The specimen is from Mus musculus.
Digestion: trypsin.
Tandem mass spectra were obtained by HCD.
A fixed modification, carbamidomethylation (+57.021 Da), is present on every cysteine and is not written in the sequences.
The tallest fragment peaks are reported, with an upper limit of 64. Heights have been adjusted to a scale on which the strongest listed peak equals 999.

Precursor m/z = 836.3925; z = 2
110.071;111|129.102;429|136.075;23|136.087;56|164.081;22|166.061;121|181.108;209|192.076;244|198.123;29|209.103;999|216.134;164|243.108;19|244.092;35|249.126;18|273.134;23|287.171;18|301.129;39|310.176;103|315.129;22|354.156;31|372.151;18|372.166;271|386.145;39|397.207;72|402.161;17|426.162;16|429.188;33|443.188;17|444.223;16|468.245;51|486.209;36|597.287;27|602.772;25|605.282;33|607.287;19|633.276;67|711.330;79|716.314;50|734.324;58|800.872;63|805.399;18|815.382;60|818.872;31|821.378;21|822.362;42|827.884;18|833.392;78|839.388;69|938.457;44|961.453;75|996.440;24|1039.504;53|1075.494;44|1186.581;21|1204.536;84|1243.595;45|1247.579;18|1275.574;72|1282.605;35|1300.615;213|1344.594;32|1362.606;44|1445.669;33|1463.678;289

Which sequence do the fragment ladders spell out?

Precursor (2+) at m/z 836.3925: neutral mass 1670.770 Da.

y series, read from the C-terminus, starting from water plus a proton (19.018):
y2 310.176: +291.158 = a gap that fits K + Y (order open)
y3 397.207: +87.031 = S
y4 468.245: +71.038 = A
y5 597.287: +129.042 = E
y6 711.330: +114.043 = N
y7 839.388: +128.058 = Q
y8 938.457: +99.069 = V
y9 1039.504: +101.047 = T
y10 1186.581: +147.077 = F
y11 1243.595: +57.014 = G
y12 1300.615: +57.020 = G
y13 1463.678: +163.063 = Y
Remainder from the last y ion to MH+: 208.10 = a gap that fits A + H (order open)

b ions, from the N-terminus, starting at a proton (1.007):
b2 209.103: +208.096 = a gap that fits A + H (order open)
b3 372.166: +163.063 = Y
b4 429.188: +57.022 = G
b5 486.209: +57.021 = G
b6 633.276: +147.067 = F
b7 734.324: +101.048 = T
b8 833.392: +99.068 = V
b9 961.453: +128.061 = Q
b10 1075.494: +114.041 = N
b11 1204.536: +129.042 = E
b12 1275.574: +71.038 = A
b13 1362.606: +87.032 = S
Remaining mass between the last b ion and MH+ - H2O: 291.16 = a gap that fits K + Y (order open)

Combined: [208.096]YGGFTVQNEAS[291.158]. These steps give only the mass of each gap.

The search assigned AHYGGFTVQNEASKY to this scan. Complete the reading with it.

Gap 208.096 -> AH (208.096)
Gap 291.158 -> KY (291.158)
Calculated mass 1670.769 Da; observed 1670.770 Da.

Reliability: 99%
Fragment annotation: 110.071 is Imm-H, 136.075 is Imm-Y, 181.108 is a2, 198.123 is SK-H2O internal, 209.103 is b2, 216.134 is SK internal, 243.108 is QN internal, 244.092 is NE internal, 273.134 is HY-CO internal, 287.171 is ASK internal, 301.129 is HY internal, 310.176 is y2, 315.129 is NEA internal, 354.156 is b3-H2O, 372.151 is QNE internal, 372.166 is b3, 397.207 is y3, 402.161 is NEAS internal, 429.188 is b4, 443.188 is QNEA internal, 468.245 is y4, 486.209 is b5, 597.287 is y5, 602.772 is b11++, 605.282 is a6, 633.276 is b6, 711.330 is y6, 716.314 is b7-H2O, 734.324 is b7, 800.872 is y14++, 805.399 is a8, 815.382 is b8-H2O, 821.378 is y7-H2O, 822.362 is y7-NH3, 827.884 is precursor-NH3++, 833.392 is b8, 839.388 is y7, 938.457 is y8, 961.453 is b9, 1039.504 is y9, 1075.494 is b10, 1186.581 is y10, 1204.536 is b11, 1243.595 is y11, 1247.579 is a12, 1275.574 is b12, 1282.605 is y12-H2O, 1300.615 is y12, 1344.594 is b13-H2O, 1362.606 is b13, 1445.669 is y13-H2O, 1463.678 is y13